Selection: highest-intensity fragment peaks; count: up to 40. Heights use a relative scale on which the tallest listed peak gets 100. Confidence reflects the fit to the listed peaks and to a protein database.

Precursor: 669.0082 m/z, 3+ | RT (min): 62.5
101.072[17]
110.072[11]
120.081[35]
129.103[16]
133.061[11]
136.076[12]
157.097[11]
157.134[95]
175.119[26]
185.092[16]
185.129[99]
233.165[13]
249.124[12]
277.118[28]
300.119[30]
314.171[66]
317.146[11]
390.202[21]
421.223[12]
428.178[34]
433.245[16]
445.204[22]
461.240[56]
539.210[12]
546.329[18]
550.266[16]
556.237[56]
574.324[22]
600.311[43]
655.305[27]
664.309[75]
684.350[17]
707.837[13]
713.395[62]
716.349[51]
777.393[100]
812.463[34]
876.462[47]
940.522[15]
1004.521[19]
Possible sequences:
1) ALEFIPSDQQVINEM[Oxidation]VR 0.99
Share of listed intensity explained: 92%; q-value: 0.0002; Source protein: Pumilio homolog 1 (Pum1, Q80U78)
Matched peaks:
| m/z | ion |
|---|---|
| 777.393 | y6 |
| 185.129 | b2 |
| 157.134 | a2 |
| 664.309 | y5 |
| 314.171 | b3 |
| 713.395 | y6-CH4SO |
| 556.237 | internal PSDQQ |
| 461.240 | b4 |
| 716.349 | y12++ |
| 876.462 | y7 |
| 600.311 | y5-CH4SO |
| 120.081 | imm. F |
| 428.178 | internal PSDQ |
| 812.463 | y7-CH4SO |
| 300.119 | internal PSD |
| 277.118 | internal EF |
| 655.305 | internal PSDQQV |
| 175.119 | y1 |
| 574.324 | b5 |
| 390.202 | internal LEF |
| 1004.521 | y8 |
| 546.329 | a5 |
| 684.350 | y12-CH4SO++ |
| 101.072 | imm. Q |
| 433.245 | a4 |
| 550.266 | y4 |
| 185.092 | internal PS |
| 940.522 | y8-CH4SO |
| 707.837 | y12-NH3++ |
| 249.124 | internal EF-CO |
| 421.223 | y3 |
| 157.097 | internal PS-CO |

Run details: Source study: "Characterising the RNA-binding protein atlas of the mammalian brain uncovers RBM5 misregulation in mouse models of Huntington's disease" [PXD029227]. Material from Mus musculus was analysed. Sample details: material: brain hemisphere dissociated cells; genotype: wild type (R6/2 littermate); treatment: UV cross-linked (254 nm); extract: oligo(dT) pull-down of RNA-bound peptides; method: Q Exactive HF, C18 nanoLC, DDA. Proteolysis: trypsin. Note that fragmentation was by HCD.